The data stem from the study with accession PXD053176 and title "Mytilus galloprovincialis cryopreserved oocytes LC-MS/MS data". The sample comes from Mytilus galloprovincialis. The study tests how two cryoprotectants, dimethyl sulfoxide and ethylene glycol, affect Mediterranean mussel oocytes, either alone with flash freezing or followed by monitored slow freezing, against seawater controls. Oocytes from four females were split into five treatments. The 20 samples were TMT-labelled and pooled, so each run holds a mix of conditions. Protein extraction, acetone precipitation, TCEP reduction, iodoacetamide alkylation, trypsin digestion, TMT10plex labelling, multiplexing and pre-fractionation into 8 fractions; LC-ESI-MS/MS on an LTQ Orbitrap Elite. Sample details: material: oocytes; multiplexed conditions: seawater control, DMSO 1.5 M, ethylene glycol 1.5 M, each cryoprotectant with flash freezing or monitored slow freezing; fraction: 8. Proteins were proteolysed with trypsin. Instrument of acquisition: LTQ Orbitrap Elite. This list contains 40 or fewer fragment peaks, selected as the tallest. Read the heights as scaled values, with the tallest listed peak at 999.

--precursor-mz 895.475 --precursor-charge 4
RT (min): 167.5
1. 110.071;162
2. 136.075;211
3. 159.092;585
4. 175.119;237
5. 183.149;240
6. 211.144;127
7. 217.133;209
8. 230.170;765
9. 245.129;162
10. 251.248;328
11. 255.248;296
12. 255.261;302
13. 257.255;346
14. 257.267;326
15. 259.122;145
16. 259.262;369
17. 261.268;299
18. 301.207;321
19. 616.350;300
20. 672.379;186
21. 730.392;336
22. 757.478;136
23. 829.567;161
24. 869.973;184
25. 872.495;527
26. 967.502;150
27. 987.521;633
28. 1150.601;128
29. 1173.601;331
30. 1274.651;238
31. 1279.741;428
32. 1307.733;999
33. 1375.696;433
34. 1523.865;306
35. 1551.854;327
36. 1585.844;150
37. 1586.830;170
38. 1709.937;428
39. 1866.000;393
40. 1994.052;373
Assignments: 175.119 y1 +R; 672.379 y6; 872.495 y8 +TV; 987.521 y9 +D; 1173.601 y10 +W; 1274.651 y11 +T; 1375.696 y12 +T; 1585.844 y14 +PI; 301.207 b1 +(+229.16)-A; 616.350 b4 +ISD; 730.392 b5 +N; 1307.733 b8 +YGK(+229.16); 1551.854 b10 +PF; 1866.000 b12 +WQ; 1994.052 b13 +Q; 1279.741 a8; 1523.865 a10; 183.149 int PI-CO; 211.144 int PI; 217.133 int PF-CO; 245.129 int PF; 136.075 imm. Y; 159.092 imm. W; 230.170 whole tag
Peptide: (+229.16)-AISDNYGK(+229.16)PFWQQPITTWDTVNNVGLR, very high, 99%
Modified residues: a TMT 6/10/11-plex tag on the N-terminus and a TMT 6/10/11-plex tag on K8
Molecular formula: C158[13C]8H250N40[15N]2O46
Calculated mass: 3577.8723 Da
Share of listed intensity explained: 69%
Bonds covered: 14 of 26
Protein's organism: Mytilus galloprovincialis
Order not fixed by the main ion series: I2-D4, Y6-K8, P9-F10, W11-Q12, P14-I15, T20-V21, N22-L26